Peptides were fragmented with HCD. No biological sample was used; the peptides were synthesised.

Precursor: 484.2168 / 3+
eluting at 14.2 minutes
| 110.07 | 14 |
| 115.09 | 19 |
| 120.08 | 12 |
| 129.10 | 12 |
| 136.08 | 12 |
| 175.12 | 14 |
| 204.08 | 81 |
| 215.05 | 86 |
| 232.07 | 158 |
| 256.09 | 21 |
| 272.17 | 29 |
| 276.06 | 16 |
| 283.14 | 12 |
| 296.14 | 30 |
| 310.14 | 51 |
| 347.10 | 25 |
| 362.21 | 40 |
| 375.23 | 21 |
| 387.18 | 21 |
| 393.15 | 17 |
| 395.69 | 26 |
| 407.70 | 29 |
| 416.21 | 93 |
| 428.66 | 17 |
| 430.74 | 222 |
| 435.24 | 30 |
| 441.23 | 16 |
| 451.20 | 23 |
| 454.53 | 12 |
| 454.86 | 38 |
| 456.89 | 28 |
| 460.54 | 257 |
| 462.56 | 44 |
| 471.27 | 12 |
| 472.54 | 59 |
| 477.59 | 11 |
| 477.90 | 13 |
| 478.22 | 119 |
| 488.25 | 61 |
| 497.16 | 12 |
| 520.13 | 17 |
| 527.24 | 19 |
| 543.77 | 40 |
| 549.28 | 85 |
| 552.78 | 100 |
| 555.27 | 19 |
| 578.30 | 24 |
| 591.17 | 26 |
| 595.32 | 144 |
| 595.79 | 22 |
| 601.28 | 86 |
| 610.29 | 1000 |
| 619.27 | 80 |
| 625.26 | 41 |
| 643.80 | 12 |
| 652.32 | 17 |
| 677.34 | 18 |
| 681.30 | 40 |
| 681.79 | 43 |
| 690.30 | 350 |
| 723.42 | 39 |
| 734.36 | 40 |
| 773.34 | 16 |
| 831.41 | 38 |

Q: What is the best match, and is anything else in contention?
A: {"AC[+57.0215]DEDHKGYLSR": 0.99}

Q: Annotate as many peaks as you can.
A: 175.12 -> y1 +R | 375.23 -> y3 +LS | 595.32 -> y5 +GY | 723.42 -> y6 +K | 362.21 -> y6(2+) | 430.74 -> y7(2+) +H | 488.25 -> y8(2+) +D | 552.78 -> y9(2+) +E | 610.29 -> y10(2+) +D | 690.30 -> y11(2+) +C[+57.0215] | 460.54 -> y11(3+) | 232.07 -> b2 +AC[+57.0215] | 347.10 -> b3 +D | 591.17 -> b5 +ED | 428.66 -> b7(2+) +HK | 543.77 -> y9-18(2+) | 601.28 -> y10-18(2+) | 681.30 -> y11-18(2+) | 681.79 -> y11-17(2+) | 204.08 -> a2 | 478.22 -> precursor-18(3+) | 276.06 -> int. C[+57.0215]D | 497.16 -> int. DEDH | 520.13 -> int. C[+57.0215]DED | 110.07 -> immonium H | 136.08 -> immonium Y